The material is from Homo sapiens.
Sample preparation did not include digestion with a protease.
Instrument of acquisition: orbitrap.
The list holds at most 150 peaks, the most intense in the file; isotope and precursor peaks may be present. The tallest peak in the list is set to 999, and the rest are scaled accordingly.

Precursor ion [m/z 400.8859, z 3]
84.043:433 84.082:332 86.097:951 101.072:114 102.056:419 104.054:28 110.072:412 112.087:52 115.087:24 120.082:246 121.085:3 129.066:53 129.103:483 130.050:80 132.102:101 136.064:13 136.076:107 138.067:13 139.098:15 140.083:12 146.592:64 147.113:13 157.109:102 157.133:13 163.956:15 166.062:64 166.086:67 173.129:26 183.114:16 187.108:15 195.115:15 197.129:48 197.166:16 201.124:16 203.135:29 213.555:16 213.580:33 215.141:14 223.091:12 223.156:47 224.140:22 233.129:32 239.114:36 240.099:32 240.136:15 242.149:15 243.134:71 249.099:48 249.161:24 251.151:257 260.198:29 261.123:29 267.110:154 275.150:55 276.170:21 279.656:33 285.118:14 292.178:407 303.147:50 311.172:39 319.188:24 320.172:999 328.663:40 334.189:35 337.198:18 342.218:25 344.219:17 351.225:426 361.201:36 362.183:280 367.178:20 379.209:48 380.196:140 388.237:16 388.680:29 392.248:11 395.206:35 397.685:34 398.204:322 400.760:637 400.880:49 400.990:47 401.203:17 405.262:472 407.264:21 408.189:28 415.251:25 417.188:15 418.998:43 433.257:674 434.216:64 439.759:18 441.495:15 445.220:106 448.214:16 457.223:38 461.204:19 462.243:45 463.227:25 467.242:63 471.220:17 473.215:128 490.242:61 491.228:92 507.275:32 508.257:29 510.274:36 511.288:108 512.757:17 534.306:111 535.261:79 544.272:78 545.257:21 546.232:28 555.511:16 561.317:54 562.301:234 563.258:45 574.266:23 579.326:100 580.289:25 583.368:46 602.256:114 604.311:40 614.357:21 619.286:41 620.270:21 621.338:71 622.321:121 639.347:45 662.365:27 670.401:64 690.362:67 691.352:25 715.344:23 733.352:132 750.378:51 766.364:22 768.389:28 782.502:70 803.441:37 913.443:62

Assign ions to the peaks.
[(132.102, "y1 +L"), (639.347, "y5"), (768.389, "y6 +E"), (433.257, "b3 +RLY"), (562.301, "b4 +E"), (750.378, "b6 +TS"), (913.443, "b7 +Y"), (457.223, "b7 2+"), (621.338, "y5-H2O"), (622.321, "y5-NH3"), (311.172, "y5-H2O 2+"), (415.251, "b3-H2O"), (733.352, "b6-NH3"), (367.178, "b6-NH3 2+"), (405.262, "a3"), (534.306, "a4"), (395.206, "precursor-NH3 3+"), (84.043, "E-H2O immonium"), (86.097, "L/I immonium"), (102.056, "E immonium"), (112.087, "R-NH3 immonium"), (136.076, "Y immonium")]

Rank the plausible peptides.
RLYETSYRL, probability 0.90

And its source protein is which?
General transcription factor 3C polypeptide 4 (GTF3C4, Q9UKN8), residues 215 to 223.